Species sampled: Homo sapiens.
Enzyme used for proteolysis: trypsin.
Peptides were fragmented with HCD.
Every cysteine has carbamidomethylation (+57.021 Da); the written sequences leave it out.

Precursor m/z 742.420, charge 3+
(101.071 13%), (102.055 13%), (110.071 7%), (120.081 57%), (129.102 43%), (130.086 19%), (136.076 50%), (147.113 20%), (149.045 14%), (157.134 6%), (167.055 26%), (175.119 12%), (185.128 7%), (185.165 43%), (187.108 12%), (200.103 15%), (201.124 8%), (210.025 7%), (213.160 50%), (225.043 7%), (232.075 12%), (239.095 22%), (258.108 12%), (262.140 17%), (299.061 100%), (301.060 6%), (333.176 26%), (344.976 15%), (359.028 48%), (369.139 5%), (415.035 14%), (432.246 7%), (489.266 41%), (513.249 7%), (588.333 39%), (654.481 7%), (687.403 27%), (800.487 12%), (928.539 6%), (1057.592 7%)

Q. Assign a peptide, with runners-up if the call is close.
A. VLLSVACILAQEQLVVGVADK, probability 90%

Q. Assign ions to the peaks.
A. 101.071 (Q immonium); 102.055 (E immonium); 129.102 (y1-H2O); 130.086 (y1-NH3); 147.113 (y1); 185.165 (a2); 213.160 (b2); 262.140 (y2); 333.176 (y3); 432.246 (y4); 489.266 (y5); 588.333 (y6); 687.403 (y7); 800.487 (y8); 928.539 (y9); 1057.592 (y10)